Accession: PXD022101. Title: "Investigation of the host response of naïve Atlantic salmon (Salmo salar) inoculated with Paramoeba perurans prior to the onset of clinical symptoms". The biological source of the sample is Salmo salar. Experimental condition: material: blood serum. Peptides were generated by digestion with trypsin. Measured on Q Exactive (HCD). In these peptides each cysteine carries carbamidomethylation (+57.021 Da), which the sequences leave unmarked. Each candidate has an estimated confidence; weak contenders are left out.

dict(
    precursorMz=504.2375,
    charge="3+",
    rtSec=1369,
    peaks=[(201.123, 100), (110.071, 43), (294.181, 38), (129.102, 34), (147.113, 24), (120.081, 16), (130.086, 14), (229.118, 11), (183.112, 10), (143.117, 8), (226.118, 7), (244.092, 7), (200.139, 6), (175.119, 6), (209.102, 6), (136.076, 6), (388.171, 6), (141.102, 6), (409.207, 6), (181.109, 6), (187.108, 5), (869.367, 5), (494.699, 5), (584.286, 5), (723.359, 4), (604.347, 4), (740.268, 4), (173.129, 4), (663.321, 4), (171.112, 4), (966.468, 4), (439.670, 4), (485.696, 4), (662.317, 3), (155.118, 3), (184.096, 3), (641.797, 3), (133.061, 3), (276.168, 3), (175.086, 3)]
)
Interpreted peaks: 147.11: y1 +K, 294.18: y2 +F, 409.21: y3 +D, 723.36: y6 +NTV, 584.29: y10^2, 641.80: y11^2 +D, 229.12: b2 +DL, 129.10: y1-H2O, 130.09: y1-NH3, 276.17: y2-H2O, 201.12: a2, 120.08: immonium F
Ranked matches:
1) DLDSNKDNTVDFK, very high
Mods: none; Elemental formula: C63H99N17O26; Monoisotopic mass: 1509.6947 Da; Precursor mass error: -2.7 ppm; Explained intensity: 59%; Order not fixed by the main ion series: D1-L2, S4-D7, N8-V10